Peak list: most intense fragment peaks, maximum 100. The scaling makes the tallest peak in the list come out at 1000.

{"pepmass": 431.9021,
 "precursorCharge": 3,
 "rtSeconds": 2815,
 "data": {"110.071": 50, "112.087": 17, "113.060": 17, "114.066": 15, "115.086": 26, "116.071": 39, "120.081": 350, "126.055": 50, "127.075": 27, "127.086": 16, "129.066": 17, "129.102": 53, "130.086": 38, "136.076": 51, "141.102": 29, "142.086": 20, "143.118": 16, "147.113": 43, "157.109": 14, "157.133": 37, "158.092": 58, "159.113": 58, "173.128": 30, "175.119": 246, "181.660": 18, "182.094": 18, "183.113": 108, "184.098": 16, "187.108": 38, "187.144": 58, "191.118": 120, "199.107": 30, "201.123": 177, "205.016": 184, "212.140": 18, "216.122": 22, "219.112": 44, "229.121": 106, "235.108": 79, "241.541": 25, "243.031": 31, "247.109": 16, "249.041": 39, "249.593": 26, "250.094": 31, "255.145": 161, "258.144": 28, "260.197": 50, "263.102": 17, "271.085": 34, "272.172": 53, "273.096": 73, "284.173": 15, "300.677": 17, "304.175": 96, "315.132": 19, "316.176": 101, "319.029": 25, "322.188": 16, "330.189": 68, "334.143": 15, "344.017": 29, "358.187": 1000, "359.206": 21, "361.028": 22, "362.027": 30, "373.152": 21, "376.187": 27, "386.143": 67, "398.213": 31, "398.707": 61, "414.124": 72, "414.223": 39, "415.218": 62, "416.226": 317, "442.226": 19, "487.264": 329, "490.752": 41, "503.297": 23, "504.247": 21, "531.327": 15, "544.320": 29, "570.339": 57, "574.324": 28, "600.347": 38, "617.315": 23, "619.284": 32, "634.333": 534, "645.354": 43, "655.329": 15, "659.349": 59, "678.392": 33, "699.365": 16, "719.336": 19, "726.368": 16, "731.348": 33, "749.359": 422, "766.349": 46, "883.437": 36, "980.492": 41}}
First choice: VTLPSHDQLQR (confidence 0.99)
Modifications: none
Molecular formula: C55H92N18O18
Matched intensity: 19%
Bond coverage: 7 of 10
Protein: Bifunctional glutamine synthetase adenylyltransferase/adenylyl-removing enzyme (glnE, P9WN27)
Location: 119-129
Precursor neutral mass: 1292.684 Da
Peak annotations: y1 (175.119), y4 (544.320), y5 (659.349), y6(2+) (398.707), y7 (883.437), y7(2+) (442.226), y8 (980.492), y8(2+) (490.752), b2 (201.123), y1-H2O (157.109), y1-NH3 (158.092), b2-H2O (183.113), b9-H2O(2+) (487.264), a2 (173.128), H immonium (110.071), R-NH3 immonium (112.087)

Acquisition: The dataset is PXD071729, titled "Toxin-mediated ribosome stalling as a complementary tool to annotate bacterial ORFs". Source species: Mycobacterium tuberculosis H37Rv. Digestion of the proteins employed trypsin. MS used: Orbitrap Eclipse.